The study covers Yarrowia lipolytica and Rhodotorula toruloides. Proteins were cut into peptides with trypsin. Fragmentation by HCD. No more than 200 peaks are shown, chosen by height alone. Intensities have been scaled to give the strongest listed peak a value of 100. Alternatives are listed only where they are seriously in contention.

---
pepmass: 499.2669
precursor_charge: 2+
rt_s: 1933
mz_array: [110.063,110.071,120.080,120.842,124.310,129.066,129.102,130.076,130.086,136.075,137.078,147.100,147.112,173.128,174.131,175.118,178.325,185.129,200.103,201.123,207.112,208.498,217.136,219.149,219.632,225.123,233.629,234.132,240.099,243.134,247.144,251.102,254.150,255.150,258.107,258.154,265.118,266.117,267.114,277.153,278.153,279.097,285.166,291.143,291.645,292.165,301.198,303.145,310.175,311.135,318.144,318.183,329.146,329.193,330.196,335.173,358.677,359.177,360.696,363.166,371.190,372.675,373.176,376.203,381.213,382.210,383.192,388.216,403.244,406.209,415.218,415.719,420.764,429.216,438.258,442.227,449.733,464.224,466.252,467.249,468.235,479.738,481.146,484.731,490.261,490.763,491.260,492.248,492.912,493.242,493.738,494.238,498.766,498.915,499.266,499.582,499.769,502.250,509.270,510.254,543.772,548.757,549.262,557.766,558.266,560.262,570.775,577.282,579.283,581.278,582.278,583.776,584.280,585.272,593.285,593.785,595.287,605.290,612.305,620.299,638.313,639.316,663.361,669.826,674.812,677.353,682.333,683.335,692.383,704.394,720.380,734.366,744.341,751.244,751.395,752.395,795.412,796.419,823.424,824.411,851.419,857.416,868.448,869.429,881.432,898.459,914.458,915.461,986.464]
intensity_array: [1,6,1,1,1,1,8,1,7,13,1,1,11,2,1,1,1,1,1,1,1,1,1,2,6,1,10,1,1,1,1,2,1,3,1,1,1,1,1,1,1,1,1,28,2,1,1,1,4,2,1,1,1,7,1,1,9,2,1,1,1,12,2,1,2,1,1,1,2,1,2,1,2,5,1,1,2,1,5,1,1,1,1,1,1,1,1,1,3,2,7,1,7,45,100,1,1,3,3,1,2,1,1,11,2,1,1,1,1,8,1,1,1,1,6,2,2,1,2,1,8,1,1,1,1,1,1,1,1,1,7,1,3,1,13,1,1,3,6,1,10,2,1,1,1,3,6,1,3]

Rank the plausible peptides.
{"VFRPYGMK": "secure"}

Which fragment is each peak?
499.266 parent^2, 136.075 immonium Y, 751.395 y6, 147.112 y1, 851.419 b7, 129.102 y1-H2O, 130.086 y1-NH3, 720.380 b6, 823.424 a7, 898.459 y7, 595.287 y5, 403.244 b3, 449.733 y7^2, 219.149 a2, 278.153 y2, 490.261 parent-H2O^2, 752.395 y6 isotope, 663.361 b5, 734.366 y6-NH3, 499.769 parent^2 isotope, 120.080 immonium F, 335.173 y3, 692.383 a6, 137.078 immonium Y isotope, 360.696 b6^2, 247.144 b2, 318.144 y3-NH3, 881.432 y7-NH3, 490.763 parent-H2O^2 isotope, 376.203 y6^2

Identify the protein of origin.
Cytoplasmic protein (AAT19DRAFT_16011, A0A2T0A5G9, Rhodotorula toruloides), residues 490 to 497 (other genes whose proteins hold it: 3).

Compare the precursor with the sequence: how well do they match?
Computed m/z 499.2680, giving -2.3 ppm error.

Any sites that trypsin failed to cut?
Count: 0.